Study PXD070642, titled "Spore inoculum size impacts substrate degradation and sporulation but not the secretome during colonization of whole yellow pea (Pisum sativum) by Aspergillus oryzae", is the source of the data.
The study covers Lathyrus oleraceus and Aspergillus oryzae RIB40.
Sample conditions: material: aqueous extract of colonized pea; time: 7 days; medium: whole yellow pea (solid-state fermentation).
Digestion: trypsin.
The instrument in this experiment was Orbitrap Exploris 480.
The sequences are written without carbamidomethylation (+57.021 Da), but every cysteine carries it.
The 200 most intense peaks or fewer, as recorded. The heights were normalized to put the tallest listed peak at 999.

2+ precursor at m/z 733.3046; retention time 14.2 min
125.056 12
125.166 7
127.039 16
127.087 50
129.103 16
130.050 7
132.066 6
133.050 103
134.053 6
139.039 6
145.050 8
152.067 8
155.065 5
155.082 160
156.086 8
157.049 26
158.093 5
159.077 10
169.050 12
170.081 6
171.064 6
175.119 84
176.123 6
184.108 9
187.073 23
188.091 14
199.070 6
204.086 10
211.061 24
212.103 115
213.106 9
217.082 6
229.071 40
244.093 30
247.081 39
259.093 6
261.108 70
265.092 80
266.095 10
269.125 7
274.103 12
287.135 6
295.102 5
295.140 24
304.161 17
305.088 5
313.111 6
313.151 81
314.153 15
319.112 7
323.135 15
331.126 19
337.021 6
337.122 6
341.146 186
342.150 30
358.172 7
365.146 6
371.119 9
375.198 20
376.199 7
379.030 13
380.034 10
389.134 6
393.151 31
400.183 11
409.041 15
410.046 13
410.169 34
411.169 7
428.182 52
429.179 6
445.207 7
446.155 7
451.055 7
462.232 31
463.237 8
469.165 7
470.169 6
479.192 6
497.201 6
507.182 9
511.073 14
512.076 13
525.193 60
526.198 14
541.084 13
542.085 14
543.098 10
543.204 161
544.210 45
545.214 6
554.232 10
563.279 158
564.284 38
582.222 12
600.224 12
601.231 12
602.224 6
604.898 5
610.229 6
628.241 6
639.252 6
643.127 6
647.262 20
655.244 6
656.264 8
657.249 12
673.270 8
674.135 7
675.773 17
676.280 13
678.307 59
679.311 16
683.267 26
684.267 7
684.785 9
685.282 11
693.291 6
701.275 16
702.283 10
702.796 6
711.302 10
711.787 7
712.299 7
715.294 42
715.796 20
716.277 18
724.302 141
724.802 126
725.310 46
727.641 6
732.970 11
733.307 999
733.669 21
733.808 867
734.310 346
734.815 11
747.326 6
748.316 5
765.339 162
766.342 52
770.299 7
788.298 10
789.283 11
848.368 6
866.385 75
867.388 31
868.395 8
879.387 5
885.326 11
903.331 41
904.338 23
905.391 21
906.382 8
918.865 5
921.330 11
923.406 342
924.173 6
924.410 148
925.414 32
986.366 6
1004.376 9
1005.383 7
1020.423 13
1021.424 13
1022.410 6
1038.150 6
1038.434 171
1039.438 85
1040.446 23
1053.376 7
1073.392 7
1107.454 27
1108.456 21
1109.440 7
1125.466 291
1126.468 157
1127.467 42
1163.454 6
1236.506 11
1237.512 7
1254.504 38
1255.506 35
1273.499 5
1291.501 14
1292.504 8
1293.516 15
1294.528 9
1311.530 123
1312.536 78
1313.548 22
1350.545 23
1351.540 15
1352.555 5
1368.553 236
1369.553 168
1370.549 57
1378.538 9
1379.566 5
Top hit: PGGESDGTSDTSAER - 99%
Elemental formula: C55H88N18O29; Calculated monoisotopic mass: 1464.5965 Da; Explained intensity: 86%; Bonds covered: 14 of 14; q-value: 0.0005; Protein's organism: Aspergillus oryzae
Marked peaks:
127.09  a2
155.08  b2
156.09  b2 M+1
158.09  y1-NH3
159.08  internal-GT
175.12  y1
176.12  y1 M+1
184.11  a3
187.07  internal-GE
199.07  internal-ES-H2O
212.10  b3
213.11  b3 M+1
217.08  internal-ES
244.09  internal-GGE
274.10  internal-GES
287.14  y2-NH3
304.16  y2
313.15  a4
314.15  a4 M+1
323.14  b4-H2O
331.13  internal-GGES
341.15  b4
342.15  b4 M+1
358.17  y3-NH3
375.20  y3
376.20  y3 M+1
389.13  internal-GESD
400.18  a5
410.17  b5-H2O
411.17  b5-H2O M+1
428.18  b5
445.21  y4-NH3
462.23  y4
463.24  y4 M+1
525.19  b6-H2O
526.20  b6-H2O M+1
543.20  b6
544.21  b6 M+1
545.21  b6 M+2
554.23  y11-H2O(2+)
563.28  y5
564.28  y5 M+1
582.22  b7-H2O
600.22  b7
647.26  y13-H2O(2+)
656.26  y13(2+)
675.77  y14-H2O(2+)
676.28  y14-H2O(2+) M+1
678.31  y6
679.31  y6 M+1
683.27  b8-H2O
684.27  b8-H2O M+1
684.79  y14(2+)
685.28  y14(2+) M+1
701.28  b8
702.28  b8 M+1
724.30  precursor-H2O(2+)
724.80  precursor-H2O(2+) M+1
725.31  precursor-H2O(2+) M+2
733.31  precursor(2+)
733.81  precursor(2+) M+1
734.31  precursor(2+) M+2
734.82  precursor(2+) M+3
747.33  y7-H2O
748.32  y7-NH3
765.34  y7
766.34  y7 M+1
770.30  b9-H2O
788.30  b9
848.37  y8-H2O
866.39  y8
867.39  y8 M+1
868.40  y8 M+2
885.33  b10-H2O
903.33  b10
904.34  b10 M+1
905.39  y9-H2O
906.38  y9-NH3
923.41  y9
924.41  y9 M+1
925.41  y9 M+2
986.37  b11-H2O
1004.38  b11
1005.38  b11 M+1
1020.42  y10-H2O
1021.42  y10-H2O M+1
1038.43  y10
1039.44  y10 M+1
1040.45  y10 M+2
1073.39  b12-H2O
1107.45  y11-H2O
1108.46  y11-H2O M+1
1125.47  y11
1126.47  y11 M+1
1127.47  y11 M+2
1236.51  y12-H2O
1237.51  y12-H2O M+1
1254.50  y12
1255.51  y12 M+1
1291.50  b14
1292.50  b14 M+1
1293.52  y13-H2O
1294.53  y13-H2O M+1
1311.53  y13
1312.54  y13 M+1
1313.55  y13 M+2
1350.55  y14-H2O
1351.54  y14-H2O M+1
1368.55  y14
1369.55  y14 M+1
1370.55  y14 M+2